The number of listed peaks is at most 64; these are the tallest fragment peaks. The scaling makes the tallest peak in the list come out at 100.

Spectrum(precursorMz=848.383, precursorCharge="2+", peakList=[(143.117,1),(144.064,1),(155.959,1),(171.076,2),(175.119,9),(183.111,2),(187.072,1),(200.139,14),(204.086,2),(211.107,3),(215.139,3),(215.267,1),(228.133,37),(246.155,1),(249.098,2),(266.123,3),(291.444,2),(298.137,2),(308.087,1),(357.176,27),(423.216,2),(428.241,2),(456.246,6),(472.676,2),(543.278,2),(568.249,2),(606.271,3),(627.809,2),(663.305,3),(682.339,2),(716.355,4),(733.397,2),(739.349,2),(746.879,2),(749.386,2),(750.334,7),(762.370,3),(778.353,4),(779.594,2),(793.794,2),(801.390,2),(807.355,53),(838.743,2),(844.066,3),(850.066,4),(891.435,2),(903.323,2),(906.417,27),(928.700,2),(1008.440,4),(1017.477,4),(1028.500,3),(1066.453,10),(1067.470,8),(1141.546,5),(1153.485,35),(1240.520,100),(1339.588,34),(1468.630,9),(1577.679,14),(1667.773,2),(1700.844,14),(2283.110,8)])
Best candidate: NLEVSSC(+57.02)VGSGGSSEAR [99%]
Modifications: carbamidomethylation on C7 | Monoisotopic mass: 1694.7530 Da | Intensity explained: 73% | Bond coverage: 11 of 16 | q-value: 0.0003 | Protein: 182 kDa tankyrase-1-binding protein (TNKS1BP1, Q9C0C2) | Organism: Homo sapiens | Precursor neutral mass: 1694.751 Da
Marked peaks:
175.119,y1
200.139,a2
211.107,b2-NH3
228.133,b2
246.155,y2
357.176,b3
456.246,b4
543.278,b5
568.249,y12-H2O^2
663.305,y7
750.334,y8
807.355,y9
906.417,y10
1066.453,y11
1153.485,y12
1240.520,y13
1339.588,y14
1468.630,y15

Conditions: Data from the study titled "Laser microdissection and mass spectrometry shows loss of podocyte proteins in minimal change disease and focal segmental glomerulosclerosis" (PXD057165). The sample derives from Homo sapiens. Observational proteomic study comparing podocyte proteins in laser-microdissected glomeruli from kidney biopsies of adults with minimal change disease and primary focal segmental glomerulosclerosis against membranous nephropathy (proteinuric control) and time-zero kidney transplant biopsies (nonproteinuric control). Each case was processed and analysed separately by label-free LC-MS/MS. The sample: material: kidney glomeruli (laser-microdissected, FFPE biopsy); clinical group: primary focal segmental glomerulosclerosis. Proteins were digested with trypsin. These spectra were measured on Q Exactive.